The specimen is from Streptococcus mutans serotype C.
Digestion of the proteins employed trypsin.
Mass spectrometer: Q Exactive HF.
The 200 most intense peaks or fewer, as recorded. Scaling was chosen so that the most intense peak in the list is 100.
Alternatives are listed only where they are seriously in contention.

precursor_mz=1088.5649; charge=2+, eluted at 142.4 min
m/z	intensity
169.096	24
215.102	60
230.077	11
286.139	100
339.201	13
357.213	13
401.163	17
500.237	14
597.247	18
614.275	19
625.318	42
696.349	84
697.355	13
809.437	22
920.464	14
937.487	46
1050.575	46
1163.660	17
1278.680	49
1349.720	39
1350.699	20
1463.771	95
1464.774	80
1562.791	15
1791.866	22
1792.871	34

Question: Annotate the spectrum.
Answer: 625.318 y5; 696.349 y6 +A; 809.437 y7 +I; 937.487 y8 +Q; 1050.575 y9 +L; 1163.660 y10 +L; 1278.680 y11 +D; 1349.720 y12 +A; 1463.771 y13 +N; 215.102 b2 +VD; 286.139 b3 +A; 500.237 b5 +VD; 614.275 b6 +N; 920.464 y8-NH3; 597.247 b6-NH3; 230.077 int. DN; 401.163 int. DAVD; 697.355 y6 M+1; 1464.774 y13 M+1

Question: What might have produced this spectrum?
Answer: VDAVDNVNADLLQIASDYLK
Match probability: 0.99

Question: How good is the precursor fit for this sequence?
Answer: Calculated m/z: 1088.5602; error: +4.3 ppm.